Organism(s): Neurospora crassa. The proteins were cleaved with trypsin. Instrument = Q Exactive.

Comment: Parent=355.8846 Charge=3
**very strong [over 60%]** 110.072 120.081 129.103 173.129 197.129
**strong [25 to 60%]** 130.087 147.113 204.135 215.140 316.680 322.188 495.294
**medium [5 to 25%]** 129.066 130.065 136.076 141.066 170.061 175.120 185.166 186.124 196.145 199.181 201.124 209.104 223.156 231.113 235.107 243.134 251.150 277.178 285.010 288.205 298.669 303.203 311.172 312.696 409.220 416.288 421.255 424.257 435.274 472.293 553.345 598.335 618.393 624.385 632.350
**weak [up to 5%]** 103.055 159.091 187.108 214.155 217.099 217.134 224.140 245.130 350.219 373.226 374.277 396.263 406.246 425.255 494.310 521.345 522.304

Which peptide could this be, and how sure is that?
{"QLSLAHLVGK": "almost certain"}

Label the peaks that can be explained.
110.072: H immonium
129.103: y1-H2O
130.087: y1-NH3
147.113: y1
186.124: y2-H2O
187.108: y2-NH3
204.135: y2
214.155: a2
224.140: b2-H2O
277.178: y5++
303.203: y3
311.172: b3-H2O
312.696: y6++
316.680: b6-H2O++
322.188: int(LAH)
350.219: int(HLV)
373.226: b7-H2O++
409.220: int(SLAH)
416.288: y4
421.255: int(AHLV)
424.257: b4-H2O
435.274: int(LAHL)
495.294: b5-H2O
553.345: y5
624.385: y6
632.350: b6-H2O

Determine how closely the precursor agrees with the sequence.
From the calculated m/z, 355.8854, an error of -2.1 ppm follows.